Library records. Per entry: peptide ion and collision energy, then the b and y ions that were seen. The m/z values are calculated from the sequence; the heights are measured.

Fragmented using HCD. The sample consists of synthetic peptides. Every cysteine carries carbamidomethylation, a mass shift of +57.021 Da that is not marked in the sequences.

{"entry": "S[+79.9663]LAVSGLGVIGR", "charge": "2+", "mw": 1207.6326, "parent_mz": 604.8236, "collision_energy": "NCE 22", "mz": [175.119, 232.140, 281.090, 345.224, 352.127, 429.264, 444.293, 451.195, 464.782, 501.314, 538.227, 614.398, 671.420, 708.333, 758.452, 857.520, 864.423, 928.557, 977.507], "i": [1, 10, 11, 12, 52, 2, 4, 23, 6, 24, 4, 7, 29, 2, 100, 56, 2, 15, 2], "ann": ["y1", "y2", "b2", "y3", "b3", "y9²⁺", "y4", "b4", "y10²⁺", "y5", "b5", "y6", "y7", "b7", "y8", "y9", "b9", "y10", "b10"]}

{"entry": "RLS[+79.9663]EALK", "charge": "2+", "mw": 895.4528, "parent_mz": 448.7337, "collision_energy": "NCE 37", "mz": [147.113, 260.197, 270.192, 331.234, 566.233, 637.271], "i": [100, 18, 17, 8, 19, 24], "ann": ["y1", "y2", "b2", "y3", "b4", "b5"]}

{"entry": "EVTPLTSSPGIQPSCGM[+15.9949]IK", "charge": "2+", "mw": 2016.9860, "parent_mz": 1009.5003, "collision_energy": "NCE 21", "mz": [147.113, 229.118, 330.166, 464.254, 540.303, 602.297, 641.350, 728.383, 739.853, 808.369, 815.415, 844.921, 895.445, 936.428, 1049.512, 1082.573, 1106.533, 1203.586, 1210.631, 1290.618, 1377.650, 1478.698, 1688.835], "i": [1, 3, 4, 3, 6, 1, 10, 7, 1, 49, 21, 100, 24, 21, 1, 10, 3, 46, 16, 13, 13, 7, 3], "ann": ["y1", "b2", "b3", "y4", "b5", "y11²⁺", "b6", "b7", "y14²⁺", "y7", "b8", "y16²⁺", "y17²⁺", "y8", "y9", "b11", "y10", "y11", "b12", "y12", "y13", "y14", "y16"]}

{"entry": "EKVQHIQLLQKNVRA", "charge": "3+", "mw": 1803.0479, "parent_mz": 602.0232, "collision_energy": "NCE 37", "mz": [246.156, 258.145, 294.185, 345.224, 357.213, 432.240, 459.267, 471.298, 485.272, 488.782, 535.327, 587.362, 591.870, 622.331, 660.399, 715.421, 724.428, 735.415, 773.962, 828.505, 863.473, 941.589, 976.557, 1069.648, 1182.732, 1319.791], "i": [3, 9, 4, 11, 16, 6, 34, 7, 3, 6, 8, 51, 14, 10, 34, 100, 8, 4, 16, 40, 5, 30, 4, 36, 18, 3], "ann": ["y2", "b2", "y5²⁺", "y3", "b3", "b7²⁺", "y4", "y8²⁺", "b4", "b8²⁺", "y9²⁺", "y5", "y10²⁺", "b5", "y11²⁺", "y6", "y12²⁺", "b6", "y13²⁺", "y7", "b7", "y8", "b8", "y9", "y10", "y11"]}

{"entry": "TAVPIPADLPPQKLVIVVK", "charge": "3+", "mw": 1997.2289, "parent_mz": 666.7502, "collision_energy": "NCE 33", "mz": [147.113, 173.092, 246.181, 272.160, 345.250, 369.213, 458.334, 482.297, 512.350, 557.402, 560.876, 579.350, 617.418, 670.486, 674.932, 710.450, 758.977, 798.581, 815.519, 864.045, 913.579, 1023.693, 1120.745, 1233.829, 1348.856, 1516.946], "i": [7, 49, 6, 11, 4, 13, 3, 1, 1, 1, 19, 2, 10, 2, 4, 4, 100, 1, 5, 16, 2, 8, 35, 3, 2, 7], "ann": ["y1", "b2", "y2", "b3", "y3", "b4", "y4", "b5", "y9²⁺", "y5", "y10²⁺", "b6", "y11²⁺", "y6", "y12²⁺", "y13²⁺", "y14²⁺", "y7", "y15²⁺", "y16²⁺", "y17²⁺", "y9", "y10", "y11", "y12", "y14"]}

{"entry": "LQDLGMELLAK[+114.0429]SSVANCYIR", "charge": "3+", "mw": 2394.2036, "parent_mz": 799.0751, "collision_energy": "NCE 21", "mz": [175.119, 242.150, 357.177, 451.266, 470.261, 656.327, 691.846, 707.374, 725.340, 787.365, 796.377, 869.451, 895.445, 900.450, 934.971, 963.482, 982.477, 1013.534, 1020.024, 1069.510, 1077.538, 1084.571], "i": [6, 44, 22, 5, 9, 16, 13, 4, 13, 17, 32, 8, 13, 11, 10, 47, 14, 10, 18, 22, 100, 17], "ann": ["y1", "b2", "b3", "y3", "b4", "y10²⁺", "y11²⁺", "b12²⁺", "y5", "b7", "y6", "y14²⁺", "y7", "b8", "y15²⁺", "y16²⁺", "y8", "b9", "y17²⁺", "y9", "y18²⁺", "b10"]}

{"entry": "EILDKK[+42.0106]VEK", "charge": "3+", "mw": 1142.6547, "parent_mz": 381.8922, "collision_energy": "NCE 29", "mz": [147.113, 243.134, 276.155, 337.216, 375.224, 394.729, 451.271, 507.813, 545.329, 673.424, 788.451, 901.535], "i": [36, 3, 16, 46, 18, 100, 100, 2, 39, 23, 35, 2], "ann": ["y1", "b2", "y2", "y5²⁺", "y3", "y6²⁺", "y7²⁺", "y8²⁺", "y4", "y5", "y6", "y7"]}

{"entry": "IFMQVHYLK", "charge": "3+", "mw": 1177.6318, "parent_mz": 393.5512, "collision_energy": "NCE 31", "mz": [147.113, 260.197, 261.160, 280.663, 394.227, 423.260, 459.747, 533.281, 560.319, 659.388, 787.446, 918.487], "i": [65, 35, 20, 10, 8, 67, 48, 18, 97, 85, 100, 47], "ann": ["y1", "y2", "b2", "y4²⁺", "y6²⁺", "y3", "y7²⁺", "y8²⁺", "y4", "y5", "y6", "y7"]}

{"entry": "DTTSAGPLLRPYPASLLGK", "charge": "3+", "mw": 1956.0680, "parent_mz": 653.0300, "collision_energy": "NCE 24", "mz": [147.113, 204.134, 217.082, 317.218, 318.130, 405.162, 476.199, 551.324, 607.866, 685.424, 712.935, 741.446, 776.964, 820.480, 871.004, 945.540], "i": [5, 6, 21, 3, 2, 3, 4, 3, 3, 3, 37, 100, 73, 91, 85, 4], "ann": ["y1", "y2", "b2", "y3", "b3", "b4", "b5", "y10²⁺", "y11²⁺", "y7", "y13²⁺", "y14²⁺", "y15²⁺", "y16²⁺", "y17²⁺", "y9"]}

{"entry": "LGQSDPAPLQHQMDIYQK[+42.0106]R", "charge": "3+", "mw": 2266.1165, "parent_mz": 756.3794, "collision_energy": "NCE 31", "mz": [171.113, 175.119, 299.171, 345.224, 386.203, 473.283, 501.230, 630.811, 636.346, 694.841, 749.430, 751.383, 799.909, 835.428, 864.457, 883.954, 941.467, 984.983, 995.498, 1077.523, 1123.556, 1260.615, 1388.674, 1501.758, 1598.811], "i": [8, 7, 12, 3, 4, 4, 8, 11, 10, 5, 17, 3, 90, 14, 12, 100, 8, 13, 19, 7, 19, 26, 8, 2, 5], "ann": ["b2", "y1", "b3", "y2", "b4", "y3", "b5", "y9²⁺", "y4", "y10²⁺", "y5", "y11²⁺", "y12²⁺", "y13²⁺", "y6", "y14²⁺", "y15²⁺", "y16²⁺", "y7", "y18²⁺", "y8", "y9", "y10", "y11", "y12"]}

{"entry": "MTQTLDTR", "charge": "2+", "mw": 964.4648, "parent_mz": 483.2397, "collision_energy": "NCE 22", "mz": [175.119, 233.095, 276.167, 361.154, 367.196, 391.194, 417.719, 462.202, 504.278, 575.286, 605.325, 690.313, 733.384, 834.432], "i": [2, 54, 55, 10, 40, 25, 37, 11, 28, 3, 78, 10, 100, 46], "ann": ["y1", "b2", "y2", "b3", "y6²⁺", "y3", "y7²⁺", "b4", "y4", "b5", "y5", "b6", "y6", "y7"]}

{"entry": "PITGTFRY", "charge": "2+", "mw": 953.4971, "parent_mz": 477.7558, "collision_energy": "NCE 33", "mz": [182.081, 211.144, 312.192, 387.219, 485.251, 586.298, 643.320, 744.367, 857.452], "i": [3, 14, 3, 1, 2, 3, 18, 100, 25], "ann": ["y1", "b2", "b3", "b7²⁺", "y3", "y4", "y5", "y6", "y7"]}